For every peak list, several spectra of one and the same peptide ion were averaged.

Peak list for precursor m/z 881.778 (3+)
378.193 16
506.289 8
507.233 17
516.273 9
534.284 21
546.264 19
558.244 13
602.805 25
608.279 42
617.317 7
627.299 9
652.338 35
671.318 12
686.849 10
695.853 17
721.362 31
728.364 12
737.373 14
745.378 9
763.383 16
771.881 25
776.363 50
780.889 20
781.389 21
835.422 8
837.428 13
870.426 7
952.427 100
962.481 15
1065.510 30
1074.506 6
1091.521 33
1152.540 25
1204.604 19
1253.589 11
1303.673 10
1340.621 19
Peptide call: LSIGYTQAQELVSTSLAC[Carbamidomethyl]LTESGSK
Certainty: very strong, 99%
Modifications: carbamidomethylation on C18
Formula: C112H187N29O42S
Calculated mass: 2642.3109 Da
Intensity explained: 59%
Bonds covered: 14 of 24
Assigned peaks:
ion	m/z
y4	378.19
y5	507.23
y6	608.28
y7	721.36
y9	952.43
y10	1065.51
y11	1152.54
y12	1253.59
y12 2+	627.30
y13	1340.62
b5	534.28
b7	763.38
b9	962.48
b10	1091.52
b11	1204.60
b12	1303.67
b5-H2O	516.27
b6-H2O	617.32
b7-H2O	745.38
a5	506.29

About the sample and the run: Sampled organism(s): Zea mays. Ions fragmented via CID.